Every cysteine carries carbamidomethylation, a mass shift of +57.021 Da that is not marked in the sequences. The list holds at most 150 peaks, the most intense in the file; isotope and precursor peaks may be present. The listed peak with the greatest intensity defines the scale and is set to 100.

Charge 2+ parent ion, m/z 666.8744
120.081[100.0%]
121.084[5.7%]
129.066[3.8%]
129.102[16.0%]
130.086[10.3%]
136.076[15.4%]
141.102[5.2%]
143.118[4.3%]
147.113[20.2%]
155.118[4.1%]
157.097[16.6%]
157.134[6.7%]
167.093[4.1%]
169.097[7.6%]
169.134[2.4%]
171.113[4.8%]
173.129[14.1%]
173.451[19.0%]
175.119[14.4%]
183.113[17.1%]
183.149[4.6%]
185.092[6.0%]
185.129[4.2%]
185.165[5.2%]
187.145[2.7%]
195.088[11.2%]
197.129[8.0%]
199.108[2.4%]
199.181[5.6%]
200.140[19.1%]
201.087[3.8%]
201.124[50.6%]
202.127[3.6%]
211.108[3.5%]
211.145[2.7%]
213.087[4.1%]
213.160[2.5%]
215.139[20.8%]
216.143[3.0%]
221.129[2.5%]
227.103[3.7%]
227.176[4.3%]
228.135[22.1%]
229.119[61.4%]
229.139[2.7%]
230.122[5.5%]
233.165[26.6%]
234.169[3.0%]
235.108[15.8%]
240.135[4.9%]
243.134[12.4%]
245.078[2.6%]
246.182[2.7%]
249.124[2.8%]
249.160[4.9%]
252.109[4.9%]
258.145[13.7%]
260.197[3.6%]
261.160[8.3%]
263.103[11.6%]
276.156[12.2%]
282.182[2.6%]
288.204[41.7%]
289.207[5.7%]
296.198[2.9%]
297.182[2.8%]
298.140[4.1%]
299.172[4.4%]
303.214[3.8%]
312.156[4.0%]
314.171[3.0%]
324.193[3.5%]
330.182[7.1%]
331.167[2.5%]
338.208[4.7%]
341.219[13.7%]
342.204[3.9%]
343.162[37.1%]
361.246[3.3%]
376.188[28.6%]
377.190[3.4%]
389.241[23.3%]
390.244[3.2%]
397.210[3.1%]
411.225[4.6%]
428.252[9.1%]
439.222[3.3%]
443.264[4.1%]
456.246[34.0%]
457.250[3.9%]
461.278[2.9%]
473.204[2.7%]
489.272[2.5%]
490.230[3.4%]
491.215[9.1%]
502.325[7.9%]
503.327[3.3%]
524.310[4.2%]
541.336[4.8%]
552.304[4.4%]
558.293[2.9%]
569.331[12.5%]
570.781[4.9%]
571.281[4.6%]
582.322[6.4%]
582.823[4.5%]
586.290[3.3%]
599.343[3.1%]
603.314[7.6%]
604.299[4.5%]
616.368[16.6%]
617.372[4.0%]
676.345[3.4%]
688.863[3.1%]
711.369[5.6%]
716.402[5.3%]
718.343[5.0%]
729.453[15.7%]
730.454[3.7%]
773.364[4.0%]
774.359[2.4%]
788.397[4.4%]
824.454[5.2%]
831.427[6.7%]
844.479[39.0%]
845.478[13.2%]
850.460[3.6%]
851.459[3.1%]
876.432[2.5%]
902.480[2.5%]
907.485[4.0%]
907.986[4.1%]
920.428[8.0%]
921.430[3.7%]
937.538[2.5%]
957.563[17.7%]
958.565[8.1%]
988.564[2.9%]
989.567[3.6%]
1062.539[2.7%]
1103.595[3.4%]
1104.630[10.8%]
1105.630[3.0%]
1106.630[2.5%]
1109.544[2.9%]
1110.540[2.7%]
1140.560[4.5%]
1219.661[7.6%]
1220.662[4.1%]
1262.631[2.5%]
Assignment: IDFLDINIIEK, confident
PTMs: none; Elemental formula: C62H101N13O19; Intensity explained: 61%; Bond coverage: 10 of 10; Source protein: Divergent AAA domain protein (HMPREF0397_0771, D5RC36); Organism: Fusobacterium nucleatum; Residues the ladder does not order: none
Peak labels: 120.081 is Imm-F; 121.084 is Imm-F isotope; 129.102 is y1-H2O; 130.086 is y1-NH3; 147.113 is y1; 199.181 is II-CO internal; 200.140 is IN-CO internal; 201.124 is a2; 202.127 is a2 isotope; 211.108 is b2-H2O; 215.139 is IE-CO internal; 216.143 is IE-CO internal isotope; 227.176 is II internal; 228.135 is IN internal; 229.119 is b2; 229.139 is IN internal isotope; 230.122 is b2 isotope; 233.165 is FL-CO internal; 234.169 is FL-CO internal isotope; 235.108 is DF-CO internal; 243.134 is IE internal; 258.145 is y2-H2O; 261.160 is FL internal; 263.103 is DF internal; 276.156 is y2; 341.219 is INI internal; 342.204 is LDI internal; 343.162 is DIN internal; 376.188 is b3; 377.190 is b3 isotope; 389.241 is y3; 390.244 is y3 isotope; 456.246 is LDIN internal; 457.250 is LDIN internal isotope; 461.278 is a4; 489.272 is b4; 491.215 is DFLD internal; 502.325 is y4; 503.327 is y4 isotope; 586.290 is b5-H2O; 599.343 is y5-NH3; 604.299 is b5; 616.368 is y5; 617.372 is y5 isotope; 729.453 is y6; 730.454 is y6 isotope; 831.427 is b7; 844.479 is y7; 845.478 is y7 isotope; 957.563 is y8; 958.565 is y8 isotope; 1104.630 is y9; 1105.630 is y9 isotope; 1106.630 is y9 2nd isotope; 1219.661 is y10; 1220.662 is y10 isotope

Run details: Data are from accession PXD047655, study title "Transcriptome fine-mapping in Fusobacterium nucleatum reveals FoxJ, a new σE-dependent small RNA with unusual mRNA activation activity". Source organism: Fusobacterium nucleatum subsp. nucleatum ATCC 23726. Protease used: trypsin. Spectra were recorded on Orbitrap Fusion using HCD fragmentation.